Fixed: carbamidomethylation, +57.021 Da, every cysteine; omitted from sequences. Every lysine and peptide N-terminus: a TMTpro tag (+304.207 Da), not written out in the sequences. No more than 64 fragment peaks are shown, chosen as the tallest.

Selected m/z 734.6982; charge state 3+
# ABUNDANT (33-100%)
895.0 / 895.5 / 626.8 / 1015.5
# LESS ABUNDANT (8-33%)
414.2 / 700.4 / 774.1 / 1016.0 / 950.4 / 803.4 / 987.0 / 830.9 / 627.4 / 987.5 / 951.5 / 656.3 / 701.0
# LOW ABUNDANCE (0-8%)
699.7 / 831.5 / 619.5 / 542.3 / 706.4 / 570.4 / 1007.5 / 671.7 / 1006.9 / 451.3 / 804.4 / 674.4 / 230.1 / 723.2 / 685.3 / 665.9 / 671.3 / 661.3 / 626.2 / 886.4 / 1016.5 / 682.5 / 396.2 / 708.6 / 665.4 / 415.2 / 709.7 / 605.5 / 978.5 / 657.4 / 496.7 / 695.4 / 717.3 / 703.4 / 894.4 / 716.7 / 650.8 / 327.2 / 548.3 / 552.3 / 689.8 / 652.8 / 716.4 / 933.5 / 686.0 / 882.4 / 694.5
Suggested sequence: VRSDDDFIFFNQPSGPG, 0.99
Mods: only the fixed ones
Elemental formula: C93[13C]7H145N23[15N]2O31
Intensity explained: 63%
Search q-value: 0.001
Source protein: Tellurium resistance protein TerD (KY5_1814, A0A291Q5E9)
Residues the ladder does not order: V1-F7, P13-S14, P16-G17
Identified fragments: b12^2 895.0; b8^2 626.8; b15^2 1015.5; y5 414.2; b9^2 700.4; b10^2 774.1; y9 950.4; y8 803.4; b14^2 987.0; b11^2 830.9; y9 isotope 951.5; y7 656.3; a3 619.5; y6 542.3; b7^2 570.4; y8 isotope 804.4; y3 230.1; y5-H2O 396.2; y5 isotope 415.2; y7 isotope 657.4

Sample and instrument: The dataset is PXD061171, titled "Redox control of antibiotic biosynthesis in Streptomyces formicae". Derived from Streptomyces formicae. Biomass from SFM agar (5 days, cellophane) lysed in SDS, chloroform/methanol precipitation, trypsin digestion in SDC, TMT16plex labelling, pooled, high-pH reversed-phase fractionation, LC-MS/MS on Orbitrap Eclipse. Recorded for this sample: material: whole-cell biomass; medium: SFM agar; time: 5 days growth. Proteins were proteolysed with trypsin. Instrument: Orbitrap Eclipse; fragmentation: CID. MS2 resolution: low (0.5 m/z tolerance).